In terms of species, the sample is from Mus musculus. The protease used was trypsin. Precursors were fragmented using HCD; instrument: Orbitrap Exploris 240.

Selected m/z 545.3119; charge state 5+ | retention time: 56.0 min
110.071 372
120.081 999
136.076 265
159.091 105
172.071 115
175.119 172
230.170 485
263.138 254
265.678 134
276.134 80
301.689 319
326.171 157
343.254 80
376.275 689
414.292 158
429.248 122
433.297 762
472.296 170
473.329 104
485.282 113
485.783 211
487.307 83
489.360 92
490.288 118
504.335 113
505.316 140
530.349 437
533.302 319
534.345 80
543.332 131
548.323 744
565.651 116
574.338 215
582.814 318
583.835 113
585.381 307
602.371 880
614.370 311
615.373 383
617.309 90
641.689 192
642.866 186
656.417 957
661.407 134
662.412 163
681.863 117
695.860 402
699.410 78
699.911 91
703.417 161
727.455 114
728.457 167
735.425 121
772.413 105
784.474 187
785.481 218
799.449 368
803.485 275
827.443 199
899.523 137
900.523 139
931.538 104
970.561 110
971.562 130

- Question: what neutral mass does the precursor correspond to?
  (m/z − 1.00728) × 5 = 2721.523 Da.

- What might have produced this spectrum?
  [TMT6plex]-MK[TMT6plex]NPFAHLAEPLDAAQPGK[TMT6plex] (99%)

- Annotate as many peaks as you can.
  110.07 is Imm-H, 120.08 is Imm-F, 230.17 is cleaved tag, 265.68 is y3(2+), 326.17 is internal PLD, 376.28 is y1, 433.30 is y2, 490.29 is b9(3+), 530.35 is y3, 533.30 is b10(3+), 565.65 is b11(3+), 574.34 is b6(2+), 641.69 is b13(3+), 642.87 is b7(2+), 699.41 is b8(2+), 699.91 is b8(2+) 13C, 799.45 is b10(2+)
Probable second peptide in the scan: [TMT6plex]-VVDALGNAIDGK[TMT6plex] (3+), giving 543.33 is b3, 548.32 is y3, 614.37 is b4, 661.41 is y4, 727.46 is b5, 784.47 is b6